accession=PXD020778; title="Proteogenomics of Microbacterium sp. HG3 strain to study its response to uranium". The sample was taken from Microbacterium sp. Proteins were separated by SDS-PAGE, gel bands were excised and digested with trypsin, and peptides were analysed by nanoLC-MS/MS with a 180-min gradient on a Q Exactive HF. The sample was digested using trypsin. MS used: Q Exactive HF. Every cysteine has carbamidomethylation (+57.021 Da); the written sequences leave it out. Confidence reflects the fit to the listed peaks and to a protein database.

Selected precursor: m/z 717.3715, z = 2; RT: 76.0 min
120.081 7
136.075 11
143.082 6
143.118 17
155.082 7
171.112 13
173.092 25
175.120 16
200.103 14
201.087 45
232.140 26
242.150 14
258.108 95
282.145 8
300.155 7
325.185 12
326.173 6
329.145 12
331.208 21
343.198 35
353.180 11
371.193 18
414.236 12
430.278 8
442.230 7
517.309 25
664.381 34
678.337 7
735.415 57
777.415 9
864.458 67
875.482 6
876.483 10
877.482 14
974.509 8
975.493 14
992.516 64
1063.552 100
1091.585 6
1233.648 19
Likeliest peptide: AEGLAQEAFSVVGR
Match confidence: high, 99%
Chemical formula: C62H100N18O21
Calculated monoisotopic mass: 1432.7310 Da
Precursor mass error: -1.8 ppm
Cleavages seen: 12 of 13
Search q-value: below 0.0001
Precursor neutral mass: 1432.728 Da
Assignments: 1063.552 y(10), 258.108 b(3), 864.458 y(8), 992.516 y(9), 735.415 y(7), 201.087 b(2), 343.198 a(4), 664.381 y(6), 232.140 y(2), 173.092 a(2), 517.309 y(5), 331.208 y(3), 1233.648 y(12), 371.193 b(4), 143.118 internal-GL-CO, 175.120 y(1), 975.493 y(9)-NH3, 242.150 internal-GLA, 200.103 internal-AQ, 171.112 internal-GL, 414.236 a(5), 329.145 internal-AQE, 353.180 b(4)-H2O, 430.278 y(4), 974.509 y(9)-H2O, 282.145 internal-EGL-H2O, 120.081 immonium F, 442.230 b(5), 300.155 internal-EGL